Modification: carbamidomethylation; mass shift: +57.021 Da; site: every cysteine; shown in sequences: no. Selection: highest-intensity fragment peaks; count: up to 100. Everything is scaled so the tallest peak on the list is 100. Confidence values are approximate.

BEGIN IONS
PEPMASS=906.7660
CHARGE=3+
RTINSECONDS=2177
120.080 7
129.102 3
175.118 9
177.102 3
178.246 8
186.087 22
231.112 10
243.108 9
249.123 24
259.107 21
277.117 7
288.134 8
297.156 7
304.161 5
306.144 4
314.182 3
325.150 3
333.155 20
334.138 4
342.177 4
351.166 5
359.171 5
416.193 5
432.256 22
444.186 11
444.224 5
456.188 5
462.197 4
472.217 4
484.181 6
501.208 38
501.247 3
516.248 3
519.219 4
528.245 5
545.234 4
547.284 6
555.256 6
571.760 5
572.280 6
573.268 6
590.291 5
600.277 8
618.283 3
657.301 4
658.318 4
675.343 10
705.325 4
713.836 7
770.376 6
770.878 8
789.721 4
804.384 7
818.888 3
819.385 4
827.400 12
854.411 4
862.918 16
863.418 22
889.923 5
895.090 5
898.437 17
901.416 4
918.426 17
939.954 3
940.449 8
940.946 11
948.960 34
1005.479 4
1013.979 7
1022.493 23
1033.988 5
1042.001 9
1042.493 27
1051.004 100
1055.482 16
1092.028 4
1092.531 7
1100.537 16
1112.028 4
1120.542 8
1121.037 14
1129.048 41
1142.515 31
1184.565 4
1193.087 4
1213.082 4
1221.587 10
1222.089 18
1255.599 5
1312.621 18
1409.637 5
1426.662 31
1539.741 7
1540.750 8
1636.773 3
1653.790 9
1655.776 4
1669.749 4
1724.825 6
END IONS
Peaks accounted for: 175.118 y1+ +R, 304.161 y2+ +E, 432.256 y3+ +K, 547.284 y4+ +D, 675.343 y5+ +Q, 804.384 y6+ +E, 918.426 y7+ +N, 1055.482 y8+ +H, 528.245 y8++, 1142.515 y9+ +S, 571.760 y9++, 1255.599 y10+ +L, 1312.621 y11+ +G, 1426.662 y12+ +N, 713.836 y12++, 1539.741 y13+ +I, 770.376 y13++, 1653.790 y14+ +N, 827.400 y14++, 1724.825 y15+ +A, 862.918 y15++, 898.437 y16++ +A, 948.960 y17++ +T, 1051.004 y19++ +GF, 1100.537 y20++ +V, 1129.048 y21++ +G, 1193.087 y22++ +Q, 1221.587 y23++ +G, 277.117 b2+ +EF, 334.138 b3+ +G, 462.197 b4+ +Q, 519.219 b5+ +G, 618.283 b6+ +V, 658.318 y5-NH3+, 1409.637 y12-NH3+, 705.325 y12-NH3++, 1636.773 y14-NH3+, 818.888 y14-NH3++, 854.411 y15-NH3++, 889.923 y16-NH3++, 939.954 y17-H2O++, 940.449 y17-NH3++, 1042.001 y19-H2O++, 1042.493 y19-NH3++, 1092.028 y20-NH3++, 1120.542 y21-NH3++, 1184.565 y22-NH3++, 1213.082 y23-NH3++, 259.107 b2-H2O+, 444.186 b4-H2O+, 501.208 b5-H2O+, 600.277 b6-H2O+, 657.301 b7-H2O+, 249.123 a2+, 306.144 a3+, 590.291 a6+, 186.087 internal-GQ, 243.108 internal-GQG, 333.155 internal-FGQ, 342.177 internal-NIN, 120.080 imm F, 770.878 y13++ isotope, 819.385 y14-NH3++ isotope, 863.418 y15++ isotope, 940.946 y17-NH3++ isotope, 1092.531 y20-NH3++ isotope, 1121.037 y21-NH3++ isotope, 1222.089 y23++ isotope, 1540.750 y13+ isotope
Peptide call: EFGQGVGFTAANINGLSHNEQDKER
Confidence: very high
Mods: none
Elemental formula: C115H176N36O41
Calculated monoisotopic mass: 2717.2794 Da
Mass error: -1.2 ppm
Share of listed intensity explained: 84%
Bonds covered: 22 of 24
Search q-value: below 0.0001
Neutral mass: 2717.276 Da
Residues the ladder does not order: E1-F2, G7-F8

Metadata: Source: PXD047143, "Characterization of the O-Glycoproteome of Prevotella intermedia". Sample from Prevotella intermedia ATCC 25611 = DSM 20706. Conditions of this sample: strain: ATCC 25611. The protease used was trypsin. These spectra were measured on Orbitrap Fusion Lumos.